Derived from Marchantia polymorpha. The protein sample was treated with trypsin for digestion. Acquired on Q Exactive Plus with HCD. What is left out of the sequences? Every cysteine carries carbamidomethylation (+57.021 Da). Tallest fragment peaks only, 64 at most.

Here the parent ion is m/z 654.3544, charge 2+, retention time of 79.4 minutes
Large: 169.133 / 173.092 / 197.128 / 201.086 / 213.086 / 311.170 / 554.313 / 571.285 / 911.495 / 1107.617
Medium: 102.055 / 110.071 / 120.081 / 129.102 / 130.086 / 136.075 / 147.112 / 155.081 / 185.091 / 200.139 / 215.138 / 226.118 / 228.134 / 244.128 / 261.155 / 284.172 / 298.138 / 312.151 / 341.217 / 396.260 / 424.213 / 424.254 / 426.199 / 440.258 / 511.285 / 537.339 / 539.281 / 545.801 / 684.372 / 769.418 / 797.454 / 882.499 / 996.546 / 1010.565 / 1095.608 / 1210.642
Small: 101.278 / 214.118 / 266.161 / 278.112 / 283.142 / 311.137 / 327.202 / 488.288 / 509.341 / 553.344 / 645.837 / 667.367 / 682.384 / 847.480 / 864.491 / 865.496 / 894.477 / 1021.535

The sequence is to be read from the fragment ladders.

In neutral form, the 2+ precursor at m/z 654.3544 has a mass of 1306.694 Da.

The y ions, taken from the C-terminus, build up from water plus a proton (19.018):
y1 147.112: +128.094 = K
y2 261.155: +114.043 = N
y3 424.213: +163.058 = Y
y4 571.285: +147.072 = F
y5 684.372: +113.087 = L/I
y6 797.454: +113.082 = L/I
y7 911.495: +114.041 = N
y8 1010.565: +99.070 = V
y9 1107.617: +97.052 = P
From the last y ion up to MH+: 200.08 = maybe A + E; order not shown

The b ions, taken from the N-terminus, build up from a proton (1.007):
b2 201.086: +200.079 = maybe A + E; order not shown
b3 298.138: +97.052 = P

Combined: <200.079>PVNLLFYNK. These steps give only the mass of each gap. L is written for L/I.

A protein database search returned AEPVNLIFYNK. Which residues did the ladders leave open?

The gap of 200.079 is AE, calculated 200.080.
The peptide's calculated mass is 1306.692 Da.

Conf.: very high
Assignments: y1 = 147.112; y2 = 261.155; y3 = 424.213; y4 = 571.285; y5 = 684.372; y6 = 797.454; y7 = 911.495; y8 = 1010.565; y9 = 1107.617; y9^2 = 554.313; b2 = 201.086; b3 = 298.138; y1-H2O = 129.102; y1-NH3 = 130.086; y2-NH3 = 244.128; y7-NH3 = 894.477; y9-NH3^2 = 545.801; a2 = 173.092; prec-NH3^2 = 645.837; internal PV-CO = 169.133; internal PV = 197.128; internal NL-CO = 200.139; internal VN = 214.118; internal NL = 228.134; internal YN = 278.112; internal FY-CO = 283.142; internal FY = 311.137; internal PVN = 311.170; internal VNL = 327.202; internal NLI = 341.217; internal PVNL = 424.254; internal NLIF = 488.288; internal PVNLI = 537.339; imm(E) = 102.055; imm(F) = 120.081; imm(Y) = 136.075